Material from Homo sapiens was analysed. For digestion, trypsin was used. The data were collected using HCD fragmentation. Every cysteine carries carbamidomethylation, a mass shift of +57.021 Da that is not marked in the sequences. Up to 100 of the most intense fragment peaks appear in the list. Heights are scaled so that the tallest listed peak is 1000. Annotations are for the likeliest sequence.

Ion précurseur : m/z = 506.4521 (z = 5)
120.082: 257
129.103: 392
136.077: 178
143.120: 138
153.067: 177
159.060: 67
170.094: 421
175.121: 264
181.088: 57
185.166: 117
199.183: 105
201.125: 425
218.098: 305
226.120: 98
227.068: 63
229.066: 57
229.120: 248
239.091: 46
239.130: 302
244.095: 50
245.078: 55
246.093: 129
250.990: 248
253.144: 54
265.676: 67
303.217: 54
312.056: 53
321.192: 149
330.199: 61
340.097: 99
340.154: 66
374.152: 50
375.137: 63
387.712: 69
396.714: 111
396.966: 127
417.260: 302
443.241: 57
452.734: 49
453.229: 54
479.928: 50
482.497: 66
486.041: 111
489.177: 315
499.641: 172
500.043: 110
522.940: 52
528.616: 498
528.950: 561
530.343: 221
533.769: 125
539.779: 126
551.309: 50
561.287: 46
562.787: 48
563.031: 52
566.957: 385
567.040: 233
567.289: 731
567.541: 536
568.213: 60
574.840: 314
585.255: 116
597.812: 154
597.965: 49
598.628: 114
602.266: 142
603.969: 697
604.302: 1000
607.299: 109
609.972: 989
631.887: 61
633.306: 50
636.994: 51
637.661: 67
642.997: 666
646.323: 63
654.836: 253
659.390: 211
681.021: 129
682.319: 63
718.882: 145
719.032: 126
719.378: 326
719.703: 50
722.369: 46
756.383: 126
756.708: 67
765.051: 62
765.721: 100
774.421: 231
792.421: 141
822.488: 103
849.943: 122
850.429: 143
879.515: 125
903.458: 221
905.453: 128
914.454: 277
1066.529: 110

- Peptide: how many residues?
  The peptide has 20 residues.

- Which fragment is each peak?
  120.082: F immonium, 136.077: Y immonium, 175.121: y1, 201.125: internal DL-CO, 218.098: a2, 227.068: internal ED-H2O, 229.066: b2-NH3, 229.120: internal DL, 244.095: internal QD, 245.078: internal ED, 246.093: b2, 265.676: y4++, 303.217: y2, 321.192: y5-H2O++, 330.199: y5++, 374.152: b3, 375.137: internal MQD, 387.712: y6++, 417.260: y3, 489.177: b4, 528.616: y12+++, 528.950: y12+++ M+1, 530.343: y4, 533.769: y8++, 566.957: y13+++, 567.289: y13+++ M+1, 597.812: y9++, 602.266: b5, 609.972: y14+++, 642.997: y15+++, 646.323: y10-NH3++, 654.836: y10++, 659.390: y5, 718.882: y11++, 719.032: y17+++, 774.421: y6, 792.421: y12++, 849.943: y13++, 903.458: y7, 905.453: y14-H2O++, 914.454: y14++, 1066.529: y8

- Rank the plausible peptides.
  NMQDLVEDFKNKYEDEINKR (prob. 99%)

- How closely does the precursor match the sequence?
  Compared with the calculated m/z (506.4475), the error amounts to +9.0 ppm.

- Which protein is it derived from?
  Keratin, type II cytoskeletal 5 (KRT5, P13647), residues 246 to 265.